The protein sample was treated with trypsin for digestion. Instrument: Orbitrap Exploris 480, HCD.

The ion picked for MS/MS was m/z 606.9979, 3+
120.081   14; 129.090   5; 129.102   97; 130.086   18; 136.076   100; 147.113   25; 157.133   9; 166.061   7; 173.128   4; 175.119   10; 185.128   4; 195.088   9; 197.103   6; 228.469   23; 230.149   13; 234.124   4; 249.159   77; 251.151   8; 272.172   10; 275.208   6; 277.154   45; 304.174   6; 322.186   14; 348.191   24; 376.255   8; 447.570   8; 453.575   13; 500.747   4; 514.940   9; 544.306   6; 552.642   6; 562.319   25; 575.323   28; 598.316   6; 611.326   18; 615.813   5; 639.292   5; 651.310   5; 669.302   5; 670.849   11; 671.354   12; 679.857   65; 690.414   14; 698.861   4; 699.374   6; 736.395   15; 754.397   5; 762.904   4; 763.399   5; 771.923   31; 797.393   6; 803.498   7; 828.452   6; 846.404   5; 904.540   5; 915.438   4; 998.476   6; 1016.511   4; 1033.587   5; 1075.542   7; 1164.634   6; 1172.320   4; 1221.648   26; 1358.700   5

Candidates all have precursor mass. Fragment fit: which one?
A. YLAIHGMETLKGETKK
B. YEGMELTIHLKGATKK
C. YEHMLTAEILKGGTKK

A, peptide YLAIHGMETLKGETKK. Ion matches (b and y): 19 for A, 4 for B and 4 for C.

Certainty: 99%
Annotation: 129.102 is y1-H2O, 130.086 is y1-NH3, 136.076 is imm. Y, 147.113 is y1, 157.133 is int LA-CO, 185.128 is int LA, 195.088 is int HG, 230.149 is int TK, 249.159 is a2, 251.151 is int IH, 275.208 is y2, 277.154 is b2, 322.186 is int AIH, 348.191 is b3, 376.255 is y3, 544.306 is y5-H2O, 552.642 is y15^3+, 562.319 is y5, 611.326 is y11^2+, 670.849 is y12-H2O^2+, 671.354 is y12-H2O^2+ isotope, 679.857 is y12^2+, 690.414 is y6, 736.395 is y13^2+, 763.399 is y14-NH3^2+, 771.923 is y14^2+, 803.498 is y7, 828.452 is y15^2+, 904.540 is y8, 915.438 is b8, 998.476 is b9-H2O, 1033.587 is y9, 1164.634 is y10, 1221.648 is y11, 1358.700 is y12